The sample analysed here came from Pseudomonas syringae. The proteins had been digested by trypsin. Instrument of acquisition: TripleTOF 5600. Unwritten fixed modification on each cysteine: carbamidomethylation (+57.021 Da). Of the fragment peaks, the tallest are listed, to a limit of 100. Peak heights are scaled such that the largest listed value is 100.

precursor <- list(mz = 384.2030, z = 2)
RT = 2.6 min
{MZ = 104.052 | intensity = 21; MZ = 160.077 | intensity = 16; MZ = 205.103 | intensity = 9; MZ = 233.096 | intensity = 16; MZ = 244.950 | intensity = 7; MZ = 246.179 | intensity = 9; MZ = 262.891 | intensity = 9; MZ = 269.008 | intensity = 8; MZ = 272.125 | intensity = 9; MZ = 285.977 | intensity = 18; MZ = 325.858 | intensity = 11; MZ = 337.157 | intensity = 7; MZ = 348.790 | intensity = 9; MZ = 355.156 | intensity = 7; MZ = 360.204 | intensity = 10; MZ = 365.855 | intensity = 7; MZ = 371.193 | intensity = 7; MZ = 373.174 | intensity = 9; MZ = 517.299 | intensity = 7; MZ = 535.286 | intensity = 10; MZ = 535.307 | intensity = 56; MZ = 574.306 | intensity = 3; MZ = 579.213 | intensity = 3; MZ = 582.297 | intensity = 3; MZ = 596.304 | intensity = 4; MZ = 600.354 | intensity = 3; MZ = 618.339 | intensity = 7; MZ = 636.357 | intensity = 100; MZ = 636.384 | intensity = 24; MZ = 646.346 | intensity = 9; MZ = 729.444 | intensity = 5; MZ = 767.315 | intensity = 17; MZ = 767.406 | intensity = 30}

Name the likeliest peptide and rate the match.
1. MTTSTVK - 0.90

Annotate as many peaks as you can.
636.357: y6
535.307: y5
104.052: imm. M
233.096: b2
246.179: y2
205.103: a2
517.299: y5-18
618.339: y6-18

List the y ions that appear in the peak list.
y2, y5 and y6.